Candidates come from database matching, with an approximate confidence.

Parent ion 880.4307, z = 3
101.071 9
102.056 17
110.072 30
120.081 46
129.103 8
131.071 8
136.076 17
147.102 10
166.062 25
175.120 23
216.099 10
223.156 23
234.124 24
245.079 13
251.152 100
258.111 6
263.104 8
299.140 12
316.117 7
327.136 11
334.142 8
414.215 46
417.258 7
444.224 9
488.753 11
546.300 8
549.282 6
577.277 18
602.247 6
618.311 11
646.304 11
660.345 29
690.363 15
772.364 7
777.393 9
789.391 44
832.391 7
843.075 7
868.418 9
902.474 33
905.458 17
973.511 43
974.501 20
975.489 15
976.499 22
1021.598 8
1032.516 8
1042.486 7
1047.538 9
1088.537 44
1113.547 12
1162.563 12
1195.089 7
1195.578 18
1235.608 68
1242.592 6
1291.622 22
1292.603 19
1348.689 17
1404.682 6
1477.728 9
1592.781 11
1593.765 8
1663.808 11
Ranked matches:
1. LHYYLSQAADEIFDALENENKR [firm]
Modified residues: none; Calculated mass: 2638.2663 Da; Precursor error: +1.5 ppm; Backbone bonds with an ion: 19 of 21; Protein: Carnitine O-acetyltransferase, mitochondrial (CAT2, P32796); Protein positions: 645-666; Protein's organism: Saccharomyces cerevisiae; Neutral mass: 2638.270 Da
Matched peaks: 101.07 immonium Q, 102.06 immonium E, 110.07 immonium H, 120.08 immonium F, 136.08 immonium Y, 175.12 y(1), 216.10 int(SQ), 223.16 a(2), 245.08 int(DE), 251.15 b(2), 258.11 int(AAD), 263.10 int(FD), 299.14 int(YY-CO), 316.12 int(ADE), 327.14 int(YY), 334.14 int(FDA), 414.22 b(3), 417.26 y(3), 444.22 b(7)-H2O++, 488.75 b(8)++, 546.30 y(4), 549.28 a(4), 577.28 b(4), 618.31 y(10)++, 646.30 b(11)++, 660.35 y(5), 690.36 b(5), 772.36 y(6)-NH3, 777.39 b(6), 789.39 y(6), 832.39 y(14)++, 902.47 y(7), 905.46 b(7), 973.51 y(8), 976.50 b(8), 1047.54 b(9), 1088.54 y(9), 1113.55 y(19)++, 1162.56 b(10), 1195.09 y(20)++, 1235.61 y(10), 1348.69 y(11), 1404.68 b(12), 1477.73 y(12), 1592.78 y(13), 1663.81 y(14)

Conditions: Taxonomy: Saccharomyces cerevisiae. Recorded for this sample: material: mitochondria; genotype: wild type; method: Orbitrap Exploris 480, DDA positive mode. Enzyme used for proteolysis: trypsin. These are HCD spectra.